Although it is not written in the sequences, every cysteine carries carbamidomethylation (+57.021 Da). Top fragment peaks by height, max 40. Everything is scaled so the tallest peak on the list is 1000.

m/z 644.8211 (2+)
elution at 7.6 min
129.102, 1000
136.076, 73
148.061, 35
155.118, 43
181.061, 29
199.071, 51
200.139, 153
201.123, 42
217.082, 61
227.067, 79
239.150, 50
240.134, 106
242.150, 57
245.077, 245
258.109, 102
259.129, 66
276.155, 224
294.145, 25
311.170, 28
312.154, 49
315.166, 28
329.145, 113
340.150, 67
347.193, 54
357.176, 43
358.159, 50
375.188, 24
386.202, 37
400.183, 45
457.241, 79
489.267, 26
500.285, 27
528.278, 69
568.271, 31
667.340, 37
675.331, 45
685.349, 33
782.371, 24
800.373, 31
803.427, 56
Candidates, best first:
1. EDLQKADAAAKE (0.99)
Chemical formula: C53H89N15O22 | Precursor error: -2.3 ppm | Explained intensity: 45% | Bond coverage: 9 of 11 | Measured neutral mass: 1287.628 Da | Stretches of unproven order: E1-D2
Peak identities: 245.08: b2; 276.16: y2; 329.15: internal ADAA; 258.11: internal ADA; 227.07: b2-H2O; 457.24: y9-H2O^2+; 340.15: b3-H2O; 259.13: y2-NH3; 217.08: a2; 803.43: y8; 347.19: y3; 358.16: b3; 675.33: y7; 357.18: internal DLQ; 386.20: internal KADA; 667.34: b6-H2O; 148.06: y1; 685.35: b6; 800.37: b7; 315.17: internal KAD; 489.27: y5; 782.37: b7-H2O

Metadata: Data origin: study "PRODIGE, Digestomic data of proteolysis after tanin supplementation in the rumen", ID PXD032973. The origin of the sample is Medicago x varia. Peptides from in vitro digestion extracted as in published meat-digestion protocol; identification by high-resolution LC-MS/MS (LTQ Orbitrap Velos, Q Exactive HF), label-free quantitation of peptidomic and proteomic data. The experiment did not involve protease digestion of the sample.